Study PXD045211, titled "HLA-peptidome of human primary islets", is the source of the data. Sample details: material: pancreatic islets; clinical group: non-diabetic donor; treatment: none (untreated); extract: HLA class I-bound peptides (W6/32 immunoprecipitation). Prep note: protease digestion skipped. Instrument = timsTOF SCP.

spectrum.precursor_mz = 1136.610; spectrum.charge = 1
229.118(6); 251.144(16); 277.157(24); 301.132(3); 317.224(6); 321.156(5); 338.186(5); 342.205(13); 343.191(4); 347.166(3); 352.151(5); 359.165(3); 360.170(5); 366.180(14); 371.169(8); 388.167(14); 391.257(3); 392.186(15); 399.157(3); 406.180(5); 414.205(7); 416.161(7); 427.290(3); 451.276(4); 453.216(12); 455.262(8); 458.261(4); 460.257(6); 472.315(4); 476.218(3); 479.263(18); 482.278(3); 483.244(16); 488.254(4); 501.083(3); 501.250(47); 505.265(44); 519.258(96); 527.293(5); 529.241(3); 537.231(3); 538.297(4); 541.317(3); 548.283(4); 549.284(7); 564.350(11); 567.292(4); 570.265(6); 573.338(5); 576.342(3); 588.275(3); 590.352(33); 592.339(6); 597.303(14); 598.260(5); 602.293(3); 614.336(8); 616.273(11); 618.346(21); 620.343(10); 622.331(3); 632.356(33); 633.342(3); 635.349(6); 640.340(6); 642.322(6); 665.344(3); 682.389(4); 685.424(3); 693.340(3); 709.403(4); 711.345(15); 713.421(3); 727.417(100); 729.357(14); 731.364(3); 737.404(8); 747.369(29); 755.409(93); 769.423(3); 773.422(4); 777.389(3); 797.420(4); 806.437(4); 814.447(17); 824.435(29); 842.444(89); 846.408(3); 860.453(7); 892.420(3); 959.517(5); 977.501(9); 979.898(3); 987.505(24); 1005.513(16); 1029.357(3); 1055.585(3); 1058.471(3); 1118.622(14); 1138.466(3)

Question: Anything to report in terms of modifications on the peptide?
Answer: No.

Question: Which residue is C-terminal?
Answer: Leucine or isoleucine [L/I].

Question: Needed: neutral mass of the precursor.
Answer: Evaluating 1 × (m/z − 1.00728) gives 1135.603 Da.

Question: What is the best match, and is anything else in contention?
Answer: YLLDLHSYL
Confidence: 0.99

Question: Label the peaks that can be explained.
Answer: 229.12 [LD internal], 277.16 [b2], 338.19 [LHS internal], 342.21 [LLD internal], 366.18 [DLH internal], 388.17 [HSY internal], 453.22 [DLHS internal], 479.26 [LDLH internal], 501.25 [y4-H2O], 505.27 [b4], 519.26 [y4], 590.35 [a5], 614.34 [y5-H2O], 618.35 [b5], 632.36 [y5], 727.42 [a6], 729.36 [y6-H2O], 737.40 [b6-H2O], 747.37 [y6], 755.41 [b6], 814.45 [a7], 824.44 [b7-H2O], 842.44 [b7], 860.45 [y7], 977.50 [a8], 987.51 [b8-H2O], 1005.51 [b8]